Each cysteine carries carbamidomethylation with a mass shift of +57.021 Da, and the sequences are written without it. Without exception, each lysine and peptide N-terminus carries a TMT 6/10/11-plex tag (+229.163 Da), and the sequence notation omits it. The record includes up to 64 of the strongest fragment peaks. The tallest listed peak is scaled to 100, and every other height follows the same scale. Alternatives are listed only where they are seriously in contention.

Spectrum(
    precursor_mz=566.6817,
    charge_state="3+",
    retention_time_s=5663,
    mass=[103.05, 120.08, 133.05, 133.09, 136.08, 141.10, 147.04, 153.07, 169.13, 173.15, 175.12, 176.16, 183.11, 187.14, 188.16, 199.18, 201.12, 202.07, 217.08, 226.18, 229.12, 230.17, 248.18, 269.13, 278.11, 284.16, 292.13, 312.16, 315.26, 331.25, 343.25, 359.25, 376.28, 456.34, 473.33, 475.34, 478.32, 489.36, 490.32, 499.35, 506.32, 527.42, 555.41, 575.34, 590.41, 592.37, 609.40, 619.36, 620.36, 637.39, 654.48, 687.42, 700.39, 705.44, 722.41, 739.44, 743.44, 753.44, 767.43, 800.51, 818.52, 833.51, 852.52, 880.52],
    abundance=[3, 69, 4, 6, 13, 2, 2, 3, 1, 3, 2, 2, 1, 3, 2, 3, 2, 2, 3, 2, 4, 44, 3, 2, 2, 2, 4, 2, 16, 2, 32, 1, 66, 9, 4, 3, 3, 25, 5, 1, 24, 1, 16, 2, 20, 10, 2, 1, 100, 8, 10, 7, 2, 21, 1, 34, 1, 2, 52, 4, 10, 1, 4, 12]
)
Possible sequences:
#1 IYNFLLDTLK 99%
Modified residues: only the fixed ones
Formula: C76[13C]8H134N14[15N]2O20
Monoisotopic mass: 1697.0169 Da
Precursor mass error: +3.7 ppm
Intensity explained: 82%
Protein match: Bifunctional epoxide hydrolase 2 (Ephx2, P34914)
Taxon: Mus musculus
Observed mass: 1697.023 Da
Fragment ions: 376.28 is y1 +K, 489.36 is y2 +L, 590.41 is y3 +T, 705.44 is y4 +D, 818.52 is y5 +L, 343.25 is b1 +I, 506.32 is b2 +Y, 620.36 is b3 +N, 767.43 is b4 +F, 880.52 is b5 +L, 359.25 is y1-NH3, 687.42 is y4-H2O, 800.51 is y5-H2O, 315.26 is a1, 478.32 is a2, 592.37 is a3, 739.44 is a4, 852.52 is a5, 201.12 is internal LD-CO, 217.08 is internal DT, 229.12 is internal LD, 278.11 is internal YN, 120.08 is imm F, 136.08 is imm Y, 230.17 is tag ion

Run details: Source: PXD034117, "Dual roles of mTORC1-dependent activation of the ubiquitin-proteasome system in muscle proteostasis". The sample analysed here came from Mus musculus. Experimental condition: material: skeletal muscle. Digestion: trypsin. Instrument for these spectra: Q Exactive HF.